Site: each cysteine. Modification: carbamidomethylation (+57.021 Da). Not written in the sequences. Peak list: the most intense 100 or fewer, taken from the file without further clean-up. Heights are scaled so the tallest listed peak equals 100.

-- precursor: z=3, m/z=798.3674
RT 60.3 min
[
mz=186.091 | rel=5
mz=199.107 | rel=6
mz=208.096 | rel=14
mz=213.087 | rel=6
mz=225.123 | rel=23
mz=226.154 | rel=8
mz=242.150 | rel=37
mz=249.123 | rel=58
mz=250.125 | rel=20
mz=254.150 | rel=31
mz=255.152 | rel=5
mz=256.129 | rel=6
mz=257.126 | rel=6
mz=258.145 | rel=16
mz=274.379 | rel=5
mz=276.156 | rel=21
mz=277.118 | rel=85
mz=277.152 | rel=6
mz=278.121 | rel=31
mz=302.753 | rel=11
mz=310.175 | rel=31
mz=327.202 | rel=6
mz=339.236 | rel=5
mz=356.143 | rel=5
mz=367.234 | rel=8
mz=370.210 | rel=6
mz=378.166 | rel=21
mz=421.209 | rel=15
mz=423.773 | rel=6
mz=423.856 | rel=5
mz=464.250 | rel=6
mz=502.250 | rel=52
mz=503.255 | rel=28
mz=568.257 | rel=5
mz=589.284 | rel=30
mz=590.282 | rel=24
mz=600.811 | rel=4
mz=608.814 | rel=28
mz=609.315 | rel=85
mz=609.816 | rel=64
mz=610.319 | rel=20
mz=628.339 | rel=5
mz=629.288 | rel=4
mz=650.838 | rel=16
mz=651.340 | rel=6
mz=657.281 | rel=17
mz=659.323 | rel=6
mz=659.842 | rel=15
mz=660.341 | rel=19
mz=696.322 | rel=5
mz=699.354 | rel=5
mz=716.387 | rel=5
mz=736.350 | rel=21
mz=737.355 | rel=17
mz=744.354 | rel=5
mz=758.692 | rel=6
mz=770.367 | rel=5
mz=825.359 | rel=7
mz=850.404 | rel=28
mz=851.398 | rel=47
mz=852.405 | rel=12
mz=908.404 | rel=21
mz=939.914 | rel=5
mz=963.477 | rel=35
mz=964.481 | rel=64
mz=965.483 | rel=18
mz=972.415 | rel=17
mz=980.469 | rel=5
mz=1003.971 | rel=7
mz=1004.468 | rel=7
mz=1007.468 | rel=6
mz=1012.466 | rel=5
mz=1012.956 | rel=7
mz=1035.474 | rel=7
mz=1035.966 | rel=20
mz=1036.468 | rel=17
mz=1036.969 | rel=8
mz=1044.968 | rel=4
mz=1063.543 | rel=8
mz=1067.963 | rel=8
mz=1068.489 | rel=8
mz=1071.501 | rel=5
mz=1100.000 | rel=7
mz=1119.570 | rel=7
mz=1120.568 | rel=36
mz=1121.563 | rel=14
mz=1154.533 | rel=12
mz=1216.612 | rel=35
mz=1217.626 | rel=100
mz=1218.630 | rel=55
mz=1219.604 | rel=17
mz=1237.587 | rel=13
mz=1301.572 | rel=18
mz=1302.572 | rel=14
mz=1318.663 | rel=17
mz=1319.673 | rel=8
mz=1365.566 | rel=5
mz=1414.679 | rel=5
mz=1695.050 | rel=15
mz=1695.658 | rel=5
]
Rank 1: LQQFFNHIM[Oxidation]FVM[Oxidation]EQEEYK
P(correct): 90%
Close rivals: nothing close
PTMs: oxidation on M9 and oxidation on M12
Molecular formula: C109H157N25O32S2
Precursor error: -2.7 ppm
Fragment matches:
| m/z | ion |
|---|---|
| 310.175 | y2 |
| 568.257 | y4 |
| 696.322 | y5 |
| 825.359 | y6 |
| 972.415 | y7 |
| 1365.566 | y10 |
| 1012.466 | y15^2 |
| 242.150 | b2 |
| 370.210 | b3 |
| 421.209 | y3-H2O |
| 908.404 | y7-CH4SO |
| 1007.468 | y8-CH4SO |
| 1154.533 | y9-CH4SO |
| 1301.572 | y10-CH4SO |
| 1067.963 | y16-NH3^2 |
| 225.123 | b2-NH3 |
| 1302.572 | y10-CH4SO+i |
Likely co-fragmented peptide: FETPGVLNFSPEEK (2+, m/z 797.39): y2 276.156, b2 277.118, b3 378.166, y4 502.250, y5 589.284, y6 736.350, y8 963.477, y10 1119.570

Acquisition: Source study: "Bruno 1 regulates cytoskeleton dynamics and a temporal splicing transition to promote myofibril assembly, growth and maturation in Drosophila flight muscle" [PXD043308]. Organism: Drosophila melanogaster. Protease used: trypsin. Acquired on Q Exactive HF with HCD.